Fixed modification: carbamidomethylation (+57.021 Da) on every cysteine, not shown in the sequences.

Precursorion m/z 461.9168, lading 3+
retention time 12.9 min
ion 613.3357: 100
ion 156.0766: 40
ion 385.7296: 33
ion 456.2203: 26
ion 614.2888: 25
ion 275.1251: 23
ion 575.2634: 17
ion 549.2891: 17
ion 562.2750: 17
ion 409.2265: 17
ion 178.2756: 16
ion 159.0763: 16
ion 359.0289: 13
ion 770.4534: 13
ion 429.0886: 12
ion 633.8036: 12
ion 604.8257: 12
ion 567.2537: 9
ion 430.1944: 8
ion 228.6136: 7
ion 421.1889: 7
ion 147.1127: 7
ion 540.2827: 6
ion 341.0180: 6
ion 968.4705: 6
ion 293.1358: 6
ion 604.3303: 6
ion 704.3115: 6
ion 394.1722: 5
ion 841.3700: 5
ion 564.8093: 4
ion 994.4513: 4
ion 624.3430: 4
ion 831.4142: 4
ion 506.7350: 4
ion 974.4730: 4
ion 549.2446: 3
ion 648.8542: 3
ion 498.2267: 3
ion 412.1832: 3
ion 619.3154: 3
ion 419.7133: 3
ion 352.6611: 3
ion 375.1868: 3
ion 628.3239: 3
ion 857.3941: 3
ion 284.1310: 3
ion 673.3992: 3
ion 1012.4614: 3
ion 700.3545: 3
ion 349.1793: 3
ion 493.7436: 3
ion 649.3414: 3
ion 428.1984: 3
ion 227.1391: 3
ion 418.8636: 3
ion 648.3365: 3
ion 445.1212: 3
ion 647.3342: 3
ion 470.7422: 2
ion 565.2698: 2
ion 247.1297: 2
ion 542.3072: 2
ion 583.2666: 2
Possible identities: {"SAPSRDPERLQK": "99%"}
Theoretical neutral mass: 1382.7266 Da
Intensity explained: 46%
Bonds covered: 6 of 11
From protein: E3 ubiquitin-protein ligase MARCHF7 (MARCHF7, Q9H992)
Organism: Homo sapiens
Neutral mass: 1382.729 Da
Stretches of unproven order: S4-D6, E8-Q11
Ion assignments:
- y1, 147.1127
- b2, 159.0763
- y6²⁺, 385.7296
- y10³⁺, 409.2265
- b8-NH3²⁺, 412.1832
- int(PSRD), 456.2203
- int(RDPE), 498.2267
- y9²⁺, 564.8093
- y10-H2O²⁺, 604.3303
- y10-NH3²⁺, 604.8257
- y10²⁺, 613.3357
- b6, 614.2888
- b11²⁺, 619.3154
- int(PERLQ), 624.3430
- y11²⁺, 648.8542
- y5, 673.3992
- y6, 770.4534

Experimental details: The study's record names Homo sapiens and Mus musculus. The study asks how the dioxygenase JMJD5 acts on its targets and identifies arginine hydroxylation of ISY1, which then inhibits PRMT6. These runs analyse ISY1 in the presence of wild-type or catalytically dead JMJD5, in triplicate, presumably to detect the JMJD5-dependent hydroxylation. Sample details: genotype: JMJD5 wild type. Protein cleavage by trypsin. Acquisition details: instrument Orbitrap Fusion Lumos, fragmentation HCD.